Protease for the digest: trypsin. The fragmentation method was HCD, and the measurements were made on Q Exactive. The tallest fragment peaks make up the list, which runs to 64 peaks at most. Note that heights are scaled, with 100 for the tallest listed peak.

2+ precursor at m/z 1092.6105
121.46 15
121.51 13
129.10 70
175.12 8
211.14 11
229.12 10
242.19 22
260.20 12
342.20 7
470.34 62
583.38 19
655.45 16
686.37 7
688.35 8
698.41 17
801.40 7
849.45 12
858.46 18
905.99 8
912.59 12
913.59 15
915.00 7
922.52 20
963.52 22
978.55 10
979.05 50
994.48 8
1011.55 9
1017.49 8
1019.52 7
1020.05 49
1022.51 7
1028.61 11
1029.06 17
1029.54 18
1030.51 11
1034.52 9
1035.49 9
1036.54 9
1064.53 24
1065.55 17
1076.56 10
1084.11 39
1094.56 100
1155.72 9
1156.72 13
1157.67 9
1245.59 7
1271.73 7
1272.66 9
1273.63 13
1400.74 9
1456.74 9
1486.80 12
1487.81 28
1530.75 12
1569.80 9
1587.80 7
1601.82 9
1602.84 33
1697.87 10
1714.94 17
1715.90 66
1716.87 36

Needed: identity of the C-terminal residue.
K, that is, lysine.

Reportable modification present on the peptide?
Negative.

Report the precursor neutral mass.
2183.206 Da, which is the difference m/z − 1.00728 multiplied by 2.

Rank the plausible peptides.
LDIKLDSEDKDKEGKPLLK
How sure: secure

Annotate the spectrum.
129.10 (y1-18); 229.12 (b2); 242.19 (y2-18); 260.20 (y2); 342.20 (b3); 470.34 (y4); 583.38 (b5); 655.45 (y6); 698.41 (b6); 801.40 (y14^2); 849.45 (b15-17^2); 912.59 (y8); 978.55 (y17^2); 1019.52 (b18^2); 1029.54 (b9); 1084.11 (p-17^2); 1155.72 (y10); 1272.66 (b11); 1400.74 (b12); 1486.80 (y13); 1569.80 (b14-17); 1601.82 (y14); 1697.87 (b15-17); 1714.94 (b15)

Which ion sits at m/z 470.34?
The peak at m/z 470.34 is y4: the last 4 residues (PLLK), charge 1+.

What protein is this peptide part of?
Elongation factor 2 (EEF2, P13639), residues 319 to 337.